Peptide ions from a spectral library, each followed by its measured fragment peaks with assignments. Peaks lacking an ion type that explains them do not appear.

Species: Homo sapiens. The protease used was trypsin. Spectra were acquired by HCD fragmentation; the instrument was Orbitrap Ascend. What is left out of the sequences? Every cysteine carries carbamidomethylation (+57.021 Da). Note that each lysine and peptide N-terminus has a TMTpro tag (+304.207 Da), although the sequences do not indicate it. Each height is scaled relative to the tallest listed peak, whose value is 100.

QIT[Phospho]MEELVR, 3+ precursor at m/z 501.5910
158.09	4	y1-NH3
175.12	31	y1
215.14	2	EL-CO internal
233.10	1	ME-CO internal
241.08	2	EE-H2O internal
243.13	1	EL internal
257.16	5	y2-NH3
259.09	3	EE internal
261.09	2	ME internal
274.19	12	y2
305.21	7	intact tag
354.17	2	EEL-H2O internal
370.24	2	y3-NH3
372.18	2	EEL internal
387.27	23	y3
388.70	1	y6^2
390.13	1	MEE internal
405.28	9	a1
430.22	3	y7-H3PO4^2
433.27	100	b1
468.93	40	prec-H3PO4^3
486.76	2	y8-H3PO4^2
498.30	5	y4-H2O
516.31	48	y4
518.36	5	a2
529.33	2	b2-NH3
546.36	26	b2
627.35	13	y5-H2O
629.39	29	b3-H3PO4
645.36	76	y5
758.39	1	y6-H2O
760.44	7	b4-H3PO4
776.40	24	y6
859.43	47	y7-H3PO4
889.48	3	b5-H3PO4
972.52	9	y8-H3PO4
1018.52	4	b6-H3PO4
Estimated confidence: secure, 99%